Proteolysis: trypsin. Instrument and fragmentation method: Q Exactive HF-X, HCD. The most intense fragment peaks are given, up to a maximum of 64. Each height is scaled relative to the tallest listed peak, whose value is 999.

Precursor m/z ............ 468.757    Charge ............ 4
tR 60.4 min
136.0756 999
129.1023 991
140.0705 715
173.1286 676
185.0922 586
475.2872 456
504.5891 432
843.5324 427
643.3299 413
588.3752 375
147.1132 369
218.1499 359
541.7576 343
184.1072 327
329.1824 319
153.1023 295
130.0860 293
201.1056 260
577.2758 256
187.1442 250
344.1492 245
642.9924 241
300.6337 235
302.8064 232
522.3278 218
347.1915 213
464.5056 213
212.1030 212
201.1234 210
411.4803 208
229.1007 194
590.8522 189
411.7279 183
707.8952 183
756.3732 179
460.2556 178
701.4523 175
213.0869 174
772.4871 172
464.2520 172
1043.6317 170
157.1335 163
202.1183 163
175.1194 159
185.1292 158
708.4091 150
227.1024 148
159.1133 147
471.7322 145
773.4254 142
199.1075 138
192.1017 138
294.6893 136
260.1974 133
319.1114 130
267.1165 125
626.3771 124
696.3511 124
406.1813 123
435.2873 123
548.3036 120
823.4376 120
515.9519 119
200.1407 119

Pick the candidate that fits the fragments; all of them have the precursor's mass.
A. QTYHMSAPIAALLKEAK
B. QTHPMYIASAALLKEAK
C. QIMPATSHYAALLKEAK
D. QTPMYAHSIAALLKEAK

Select D (QTPMYAHSIAALLKEAK). Matching the b and y ions to the spectrum gives 10 for A, 11 for B, 9 for C and 17 for D.

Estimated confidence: 0.99
Annotated peaks: y1 = 147.11, y2 = 218.15, y3 = 347.19, y4 = 475.29, y5 = 588.38, y5²⁺ = 294.69, y6 = 701.45, y7 = 772.49, y8 = 843.53, y10 = 1043.63, y10²⁺ = 522.33, y11²⁺ = 590.85, y12²⁺ = 626.38, y13²⁺ = 707.90, y14²⁺ = 773.43, y14³⁺ = 515.95, y15³⁺ = 548.30, y15⁴⁺ = 411.48, y1-H2O = 129.10, y1-NH3 = 130.09, y2-H2O = 200.14, y2-NH3 = 201.12, y3-H2O = 329.18, b2-H2O = 212.10, b2-NH3 = 213.09, b7-H2O²⁺ = 406.18, b10-H2O²⁺ = 541.76, b11-H2O²⁺ = 577.28, a2 = 202.12, precursor-H2O⁴⁺ = 464.25, precursor-NH3⁴⁺ = 464.51, int(IA-CO) = 157.13, int(IA) = 185.13, int(TP) = 199.11, int(PM-CO) = 201.11, int(PM) = 229.10, immonium Y = 136.08, y15⁴⁺ iso1 = 411.73